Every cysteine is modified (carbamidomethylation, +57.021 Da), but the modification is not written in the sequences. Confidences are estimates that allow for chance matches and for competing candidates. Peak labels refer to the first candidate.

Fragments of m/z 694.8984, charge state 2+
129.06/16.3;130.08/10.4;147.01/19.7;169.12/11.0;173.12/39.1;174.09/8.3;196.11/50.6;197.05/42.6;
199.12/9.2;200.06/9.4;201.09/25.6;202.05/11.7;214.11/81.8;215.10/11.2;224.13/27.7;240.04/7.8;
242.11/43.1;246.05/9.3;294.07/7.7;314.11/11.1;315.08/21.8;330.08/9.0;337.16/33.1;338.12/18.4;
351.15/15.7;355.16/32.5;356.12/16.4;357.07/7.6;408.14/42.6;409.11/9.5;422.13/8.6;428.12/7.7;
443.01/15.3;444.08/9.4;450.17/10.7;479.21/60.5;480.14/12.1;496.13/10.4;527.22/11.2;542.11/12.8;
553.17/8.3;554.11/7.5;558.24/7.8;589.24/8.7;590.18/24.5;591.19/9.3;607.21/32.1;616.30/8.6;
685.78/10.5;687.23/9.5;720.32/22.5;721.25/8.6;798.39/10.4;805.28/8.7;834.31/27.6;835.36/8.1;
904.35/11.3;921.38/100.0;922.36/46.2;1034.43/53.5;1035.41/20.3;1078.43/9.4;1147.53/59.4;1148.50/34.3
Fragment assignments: {"y1-18": 129.06, "y1": 147.01, "a2": 214.11, "b2-18": 224.13, "b2": 242.11, "y2": 294.07, "b3-18": 337.16, "y3": 351.15, "b3": 355.16, "y4": 408.14, "y4 isotope": 409.11, "b4-18": 450.17, "y5": 479.21, "y5 isotope": 480.14, "a5": 527.22, "y6-18": 589.24, "y6-17": 590.18, "y6-17 isotope": 591.19, "y6": 607.21, "p-18^2": 685.78, "y7": 720.32, "y7 isotope": 721.25, "y8": 834.31, "y8 isotope": 835.36, "y9-17": 904.35, "y9": 921.38, "y9 isotope": 922.36, "y10": 1034.43, "y10 isotope": 1035.41, "b11-17": 1078.43, "y11": 1147.53, "y11 isotope": 1148.50}
Proposed sequence: QILISNLQAGGFK (confident)
Mods: none
Elemental formula: C63H105N17O18
Theoretical neutral mass: 1387.7823 Da
Precursor error: -0.1 ppm
Explained intensity: 67%
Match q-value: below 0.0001
Protein match: Radical SAM (Tery_4389, Q10WJ6)
Species: Trichodesmium erythraeum
Residues whose order the peaks leave open: Q1-I2

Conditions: Sample from Trichodesmium erythraeum IMS101. Experimental condition: strain: IMS101. The protease here was trypsin. Note that the instrument was Orbitrap Fusion. Fragment m/z values are accurate only to about 0.5.